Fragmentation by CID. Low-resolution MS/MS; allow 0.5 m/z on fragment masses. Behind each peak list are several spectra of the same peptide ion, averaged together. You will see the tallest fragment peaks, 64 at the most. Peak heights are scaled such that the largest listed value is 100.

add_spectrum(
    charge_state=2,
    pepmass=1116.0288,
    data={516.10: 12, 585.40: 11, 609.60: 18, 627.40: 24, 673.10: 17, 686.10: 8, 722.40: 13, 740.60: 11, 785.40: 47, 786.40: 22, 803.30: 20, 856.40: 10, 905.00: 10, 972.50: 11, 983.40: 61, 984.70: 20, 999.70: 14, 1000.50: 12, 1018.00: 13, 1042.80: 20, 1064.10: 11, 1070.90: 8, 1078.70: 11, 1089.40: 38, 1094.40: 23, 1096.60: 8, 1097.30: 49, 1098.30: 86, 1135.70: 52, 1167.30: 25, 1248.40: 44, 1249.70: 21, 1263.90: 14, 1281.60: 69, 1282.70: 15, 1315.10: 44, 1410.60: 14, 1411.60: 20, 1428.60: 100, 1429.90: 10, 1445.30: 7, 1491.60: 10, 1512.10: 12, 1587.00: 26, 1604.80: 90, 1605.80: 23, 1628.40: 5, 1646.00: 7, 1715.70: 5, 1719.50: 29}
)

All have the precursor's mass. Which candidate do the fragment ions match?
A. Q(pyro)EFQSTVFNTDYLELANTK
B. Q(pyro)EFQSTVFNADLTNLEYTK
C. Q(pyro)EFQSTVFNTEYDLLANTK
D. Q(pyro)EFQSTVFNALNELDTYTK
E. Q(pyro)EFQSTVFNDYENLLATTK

D

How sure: confident, 99%
Peak labels: 627.40 y5, 983.40 y8, 1096.60 y9, 1167.30 y10, 1281.60 y11, 1428.60 y12, 1715.70 y15, 516.10 b4, 803.30 b7, 1135.70 b10, 1248.40 b11, 1491.60 b13, 1604.80 b14, 1719.50 b15, 722.40 y6-H2O, 1410.60 y12-H2O, 1411.60 y12-NH3, 686.10 b6-H2O, 785.40 b7-H2O, 1282.70 y11 isotope, 1605.80 b14 isotope